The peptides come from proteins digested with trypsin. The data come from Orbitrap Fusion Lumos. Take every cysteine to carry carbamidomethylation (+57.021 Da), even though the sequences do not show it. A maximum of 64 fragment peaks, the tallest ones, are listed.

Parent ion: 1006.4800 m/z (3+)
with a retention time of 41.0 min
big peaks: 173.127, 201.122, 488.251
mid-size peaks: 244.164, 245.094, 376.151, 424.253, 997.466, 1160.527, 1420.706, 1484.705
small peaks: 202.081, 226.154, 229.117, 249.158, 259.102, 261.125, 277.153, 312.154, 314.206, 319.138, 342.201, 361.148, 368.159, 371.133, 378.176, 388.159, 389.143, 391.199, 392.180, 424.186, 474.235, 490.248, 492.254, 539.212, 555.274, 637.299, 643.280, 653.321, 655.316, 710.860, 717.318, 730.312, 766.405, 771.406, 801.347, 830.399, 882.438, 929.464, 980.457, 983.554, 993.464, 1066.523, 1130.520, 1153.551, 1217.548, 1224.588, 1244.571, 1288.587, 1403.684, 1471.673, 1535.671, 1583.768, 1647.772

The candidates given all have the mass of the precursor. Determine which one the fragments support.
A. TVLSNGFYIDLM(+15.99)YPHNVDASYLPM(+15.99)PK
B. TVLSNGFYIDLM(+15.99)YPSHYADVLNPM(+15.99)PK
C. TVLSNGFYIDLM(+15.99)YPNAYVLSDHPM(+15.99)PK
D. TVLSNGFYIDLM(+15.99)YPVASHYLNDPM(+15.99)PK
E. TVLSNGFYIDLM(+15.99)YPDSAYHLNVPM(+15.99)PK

TVLSNGFYIDLM(+15.99)YPVASHYLNDPM(+15.99)PK (D). Looking at matched b and y ions, we get 8 for A, 9 for B, 8 for C, 14 for D and 8 for E.

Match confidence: confident
Identified fragments: 244.16 (y2), 391.20 (y3), 488.25 (y4), 717.32 (y6), 830.40 (y7), 993.46 (y8), 1130.52 (y9), 1217.55 (y10), 1288.59 (y11), 1484.71 (y13), 1647.77 (y14), 201.12 (b2), 314.21 (b3), 882.44 (b8), 226.15 (y2-H2O), 424.25 (y4-CH4SO), 653.32 (y6-CH4SO), 766.41 (y7-CH4SO), 929.46 (y8-CH4SO), 1066.52 (y9-CH4SO), 1153.55 (y10-CH4SO), 1224.59 (y11-CH4SO), 1420.71 (y13-CH4SO), 1583.77 (y14-CH4SO), 555.27 (b6-NH3), 173.13 (a2), 202.08 (int. SN), 229.12 (int. ID), 245.09 (int. PM(+15.99)), 249.16 (int. YI-CO), 259.10 (int. SNG), 261.13 (int. LM(+15.99)), 277.15 (int. YI), 319.14 (int. NGF), 342.20 (int. IDL), 368.16 (int. GFY), 376.15 (int. DLM(+15.99)), 388.16 (int. SHY), 392.18 (int. YID), 424.19 (int. LM(+15.99)Y), 492.25 (int. PVASH), 539.21 (int. DLM(+15.99)Y), 655.32 (int. PVASHY)